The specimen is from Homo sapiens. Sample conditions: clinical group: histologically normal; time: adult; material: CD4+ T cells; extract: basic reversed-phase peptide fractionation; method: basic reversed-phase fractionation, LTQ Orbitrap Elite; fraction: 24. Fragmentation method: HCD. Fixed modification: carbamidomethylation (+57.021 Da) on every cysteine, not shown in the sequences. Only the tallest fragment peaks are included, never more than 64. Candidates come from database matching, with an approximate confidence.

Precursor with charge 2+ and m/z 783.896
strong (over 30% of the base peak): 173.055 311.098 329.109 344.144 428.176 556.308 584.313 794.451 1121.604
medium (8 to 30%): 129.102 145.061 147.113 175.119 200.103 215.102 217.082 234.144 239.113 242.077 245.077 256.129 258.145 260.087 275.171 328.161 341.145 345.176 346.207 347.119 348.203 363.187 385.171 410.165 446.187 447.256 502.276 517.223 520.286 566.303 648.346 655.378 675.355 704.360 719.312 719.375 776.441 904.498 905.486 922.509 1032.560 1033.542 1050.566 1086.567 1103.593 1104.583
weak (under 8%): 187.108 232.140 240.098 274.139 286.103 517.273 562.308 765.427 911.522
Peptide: (carb)-ESSVAQQPLHTAQK
Chance of being right: 0.99
Elemental formula: C65H107N21O24
Theoretical neutral mass: 1565.7798 Da
Backbone bonds with an ion: 12 of 13
Protein match: Glutamyl-tRNA(Gln) amidotransferase subunit B, mitochondrial (GATB, O75879)
Organism: Homo sapiens
Fragment assignments:
y1+: 147.11
y2+: 275.17
y3+: 346.21
y4+: 447.26
y5+: 584.31
y7+: 794.45
y8+: 922.51
y9+: 1050.57
y10+: 1121.60
b1+: 173.06
b2+: 260.09
b3+: 347.12
b4+: 446.19
b5+: 517.22
y1-H2O+: 129.10
y2-NH3+: 258.15
y5-H2O+: 566.30
y7-H2O+: 776.44
y8-H2O+: 904.50
y8-NH3+: 905.49
y9-H2O+: 1032.56
y9-NH3+: 1033.54
y9-NH3++: 517.27
y10-H2O+: 1103.59
y10-NH3+: 1104.58
b2-H2O+: 242.08
b3-H2O+: 329.11
b4-H2O+: 428.18
a1+: 145.06
internal-SV: 187.11
internal-AQ: 200.10
internal-HT: 239.11
internal-SSV-H2O: 256.13
internal-SSV: 274.14
internal-AQQ: 328.16
internal-SSVA: 345.18
internal-PLH: 348.20
internal-PLHTA: 520.29
internal-PLHTAQ: 648.35